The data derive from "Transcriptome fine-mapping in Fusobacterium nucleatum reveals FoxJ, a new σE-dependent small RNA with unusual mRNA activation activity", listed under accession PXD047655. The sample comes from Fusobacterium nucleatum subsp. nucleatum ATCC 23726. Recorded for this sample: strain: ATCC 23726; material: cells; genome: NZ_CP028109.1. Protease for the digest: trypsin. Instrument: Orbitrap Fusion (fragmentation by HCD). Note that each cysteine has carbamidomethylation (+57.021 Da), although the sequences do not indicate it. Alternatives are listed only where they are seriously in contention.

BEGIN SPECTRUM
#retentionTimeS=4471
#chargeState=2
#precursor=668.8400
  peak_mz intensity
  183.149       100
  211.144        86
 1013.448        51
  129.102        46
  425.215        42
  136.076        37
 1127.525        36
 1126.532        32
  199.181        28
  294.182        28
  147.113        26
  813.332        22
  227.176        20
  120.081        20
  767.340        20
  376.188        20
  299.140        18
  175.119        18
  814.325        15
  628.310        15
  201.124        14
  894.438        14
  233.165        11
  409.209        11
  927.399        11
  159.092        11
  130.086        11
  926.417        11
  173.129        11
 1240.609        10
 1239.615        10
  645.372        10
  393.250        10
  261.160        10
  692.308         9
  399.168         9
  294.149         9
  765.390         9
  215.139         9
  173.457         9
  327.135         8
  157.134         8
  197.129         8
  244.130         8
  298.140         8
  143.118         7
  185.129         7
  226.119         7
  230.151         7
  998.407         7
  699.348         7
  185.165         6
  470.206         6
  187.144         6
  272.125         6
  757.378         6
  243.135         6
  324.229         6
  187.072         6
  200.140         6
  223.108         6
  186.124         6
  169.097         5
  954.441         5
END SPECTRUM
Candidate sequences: {"PLISINCNSYR": "90%"}
Mods: only the fixed ones; Theoretical neutral mass: 1335.6605 Da; Precursor error: +3.7 ppm; Observed mass: 1335.665 Da; Order taken from the database: N6-N8, S9-Y10
Annotated peaks: [(136.08, "imm Y"), (173.13, "internal IS-CO"), (175.12, "y1+"), (183.15, "a2+"), (199.18, "internal LI-CO"), (201.12, "internal IS"), (211.14, "b2+"), (227.18, "internal LI"), (324.23, "b3+"), (393.25, "b4-H2O+"), (425.22, "y3+"), (813.33, "y6+"), (926.42, "y7+"), (1013.45, "y8+"), (1126.53, "y9+"), (1239.62, "y10+"), (1240.61, "y10+ isotope")]